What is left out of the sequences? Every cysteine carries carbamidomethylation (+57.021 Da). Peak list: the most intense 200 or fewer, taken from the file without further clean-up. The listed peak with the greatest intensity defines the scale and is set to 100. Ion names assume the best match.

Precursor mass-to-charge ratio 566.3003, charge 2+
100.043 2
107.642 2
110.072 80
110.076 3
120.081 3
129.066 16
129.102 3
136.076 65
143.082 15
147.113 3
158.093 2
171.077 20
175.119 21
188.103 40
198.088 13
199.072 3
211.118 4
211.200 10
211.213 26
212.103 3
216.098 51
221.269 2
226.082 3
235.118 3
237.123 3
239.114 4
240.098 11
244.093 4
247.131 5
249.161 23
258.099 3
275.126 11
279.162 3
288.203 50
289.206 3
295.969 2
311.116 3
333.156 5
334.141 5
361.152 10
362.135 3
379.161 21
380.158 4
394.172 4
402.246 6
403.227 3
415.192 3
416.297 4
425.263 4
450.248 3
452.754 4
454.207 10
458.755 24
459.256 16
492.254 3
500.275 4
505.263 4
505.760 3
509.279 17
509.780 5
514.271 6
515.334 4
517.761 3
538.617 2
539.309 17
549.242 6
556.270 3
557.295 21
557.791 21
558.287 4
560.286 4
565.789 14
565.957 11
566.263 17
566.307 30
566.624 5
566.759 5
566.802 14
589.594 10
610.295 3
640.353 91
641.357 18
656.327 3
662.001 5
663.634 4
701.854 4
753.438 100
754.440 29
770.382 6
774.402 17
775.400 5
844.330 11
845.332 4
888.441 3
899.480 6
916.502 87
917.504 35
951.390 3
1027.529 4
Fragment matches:
175.119,y1 +R
288.203,y2 +L
425.263,y3 +H
539.309,y4 +N
640.353,y5 +T
753.438,y6 +L
916.502,y7 +Y
458.755,y7²⁺
509.279,y8²⁺ +T
216.098,b2 +NT
379.161,b3 +Y
158.093,y1-NH3
899.480,y7-NH3
500.275,y8-H2O²⁺
198.088,b2-H2O
199.072,b2-NH3
361.152,b3-H2O
362.135,b3-NH3
188.103,a2
557.295,prec-H2O²⁺
557.791,prec-NH3²⁺
110.072,immonium H
136.076,immonium Y
289.206,y2 13C
459.256,y7²⁺ 13C
509.780,y8²⁺ 13C
641.357,y5 13C
754.440,y6 13C
917.504,y7 13C
Top candidate: NTYLTNHLR
ID confidence: 99%
Lower-ranked matches: none close
Mods: none; Chemical formula: C49H78N16O15; Error: +2.5 ppm; Share of listed intensity explained: 65%; Bond coverage: 8 of 8; Protein match: Zinc finger protein 697 (ZNF697, Q5TEC3); Position in protein: 273-281; Measured neutral mass: 1130.586 Da; Stretches of unproven order: none

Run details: Taxonomy: Homo sapiens. Conditions of this sample: strain: U2OS; material: cells; method: Q Exactive HF; fraction: F4. Protease for the digest: trypsin. Fragmentation = HCD.